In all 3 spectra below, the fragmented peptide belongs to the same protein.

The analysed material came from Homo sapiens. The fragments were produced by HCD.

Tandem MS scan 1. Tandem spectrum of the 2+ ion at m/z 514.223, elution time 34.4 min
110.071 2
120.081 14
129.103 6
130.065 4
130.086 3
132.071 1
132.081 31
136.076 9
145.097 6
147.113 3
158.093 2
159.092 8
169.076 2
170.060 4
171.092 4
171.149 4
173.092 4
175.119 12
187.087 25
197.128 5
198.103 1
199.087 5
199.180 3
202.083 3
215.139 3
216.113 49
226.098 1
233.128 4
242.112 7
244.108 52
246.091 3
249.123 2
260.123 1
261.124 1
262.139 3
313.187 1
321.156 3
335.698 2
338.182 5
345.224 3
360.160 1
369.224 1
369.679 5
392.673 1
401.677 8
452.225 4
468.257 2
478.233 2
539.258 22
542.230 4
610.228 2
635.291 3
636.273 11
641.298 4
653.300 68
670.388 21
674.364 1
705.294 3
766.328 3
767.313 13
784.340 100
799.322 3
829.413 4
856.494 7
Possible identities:
1) GWMNSNYR, 99%
Labelled peaks: 136.076 = imm Y | 158.093 = y(1)-NH3+ | 159.092 = imm W | 175.119 = y(1)+ | 202.083 = NS internal | 216.113 = a(2)+ | 226.098 = b(2)-H2O+ | 244.108 = b(2)+ | 246.091 = MN internal | 261.124 = y(4)-H2O++ | 321.156 = y(2)-NH3+ | 338.182 = y(2)+ | 392.673 = y(6)++ | 452.225 = y(3)+ | 539.258 = y(4)+ | 635.291 = y(5)-H2O+ | 636.273 = y(5)-NH3+ | 653.300 = y(5)+ | 766.328 = y(6)-H2O+ | 767.313 = y(6)-NH3+ | 784.340 = y(6)+

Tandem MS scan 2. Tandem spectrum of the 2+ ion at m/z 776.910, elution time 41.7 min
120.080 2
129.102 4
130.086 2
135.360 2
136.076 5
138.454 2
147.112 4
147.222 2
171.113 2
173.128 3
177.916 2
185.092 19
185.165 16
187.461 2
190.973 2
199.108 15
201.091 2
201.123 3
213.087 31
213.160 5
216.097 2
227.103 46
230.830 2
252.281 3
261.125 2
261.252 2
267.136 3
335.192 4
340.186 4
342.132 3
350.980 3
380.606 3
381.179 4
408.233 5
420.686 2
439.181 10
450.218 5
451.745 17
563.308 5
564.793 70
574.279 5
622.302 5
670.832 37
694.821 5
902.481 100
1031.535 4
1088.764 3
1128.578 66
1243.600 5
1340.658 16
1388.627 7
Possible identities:
1) LVPDPEPELIDSTK, 99%
Labelled peaks: 129.102 = y(1)-H2O+ | 130.086 = y(1)-NH3+ | 147.112 = y(1)+ | 185.092 = PD-CO internal | 185.165 = a(2)+ | 199.108 = PE-CO internal | 213.087 = PD internal | 213.160 = b(2)+ | 227.103 = PE internal | 335.192 = y(3)+ | 340.186 = PEL internal | 342.132 = DPE internal | 439.181 = PDPE internal | 450.218 = y(4)+ | 451.745 = y(8)++ | 563.308 = y(5)+ | 564.793 = y(10)++ | 622.302 = y(11)++ | 670.832 = y(12)++ | 902.481 = y(8)+ | 1031.535 = y(9)+ | 1128.578 = y(10)+ | 1243.600 = y(11)+ | 1340.658 = y(12)+

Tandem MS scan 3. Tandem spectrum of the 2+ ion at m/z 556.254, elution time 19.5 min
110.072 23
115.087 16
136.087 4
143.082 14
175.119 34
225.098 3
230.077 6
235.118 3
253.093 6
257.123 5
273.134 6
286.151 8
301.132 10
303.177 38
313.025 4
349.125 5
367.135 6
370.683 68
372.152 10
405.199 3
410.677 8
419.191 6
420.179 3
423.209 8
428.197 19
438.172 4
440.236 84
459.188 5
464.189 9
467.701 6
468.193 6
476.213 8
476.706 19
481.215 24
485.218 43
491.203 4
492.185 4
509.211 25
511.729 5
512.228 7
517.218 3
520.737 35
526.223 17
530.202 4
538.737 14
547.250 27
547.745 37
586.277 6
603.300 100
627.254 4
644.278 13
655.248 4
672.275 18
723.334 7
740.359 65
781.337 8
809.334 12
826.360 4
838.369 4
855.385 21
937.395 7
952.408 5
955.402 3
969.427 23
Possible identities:
1) AANDHYHQR, 99%
Labelled peaks: 110.072 = imm H | 115.087 = a(2)+ | 143.082 = b(2)+ | 175.119 = y(1)+ | 225.098 = DH-CO internal | 230.077 = ND internal | 253.093 = DH internal | 257.123 = b(3)+ | 273.134 = HY-CO internal | 286.151 = y(2)-NH3+ | 301.132 = HY internal | 303.177 = y(2)+ | 367.135 = NDH internal | 370.683 = y(5)++ | 372.152 = b(4)+ | 419.191 = y(6)-H2O++ | 423.209 = y(3)-NH3+ | 428.197 = y(6)++ | 438.172 = ANDH internal | 440.236 = y(3)+ | 476.213 = y(7)-H2O++ | 476.706 = y(7)-NH3++ | 481.215 = a(5)+ | 485.218 = y(7)++ | 491.203 = b(5)-H2O+ | 492.185 = b(5)-NH3+ | 509.211 = b(5)+ | 511.729 = y(8)-H2O++ | 512.228 = y(8)-NH3++ | 520.737 = y(8)++ | 530.202 = NDHY internal | 547.250 = p-H2O++ | 547.745 = p-NH3++ | 586.277 = y(4)-NH3+ | 603.300 = y(4)+ | 644.278 = a(6)+ | 655.248 = b(6)-NH3+ | 672.275 = b(6)+ | 723.334 = y(5)-NH3+ | 740.359 = y(5)+ | 781.337 = a(7)+ | 809.334 = b(7)+ | 855.385 = y(6)+ | 937.395 = b(8)+ | 952.408 = y(7)-NH3+ | 969.427 = y(7)+

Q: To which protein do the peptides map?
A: Neuropeptide Y receptor type 2 (NPY2R, P49146).

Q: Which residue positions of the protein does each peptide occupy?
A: LVPDPEPELIDSTK (32-45), AANDHYHQR (254-262), GWMNSNYR (326-333).

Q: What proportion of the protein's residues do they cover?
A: Out of 381 residues, 31; that is 8%.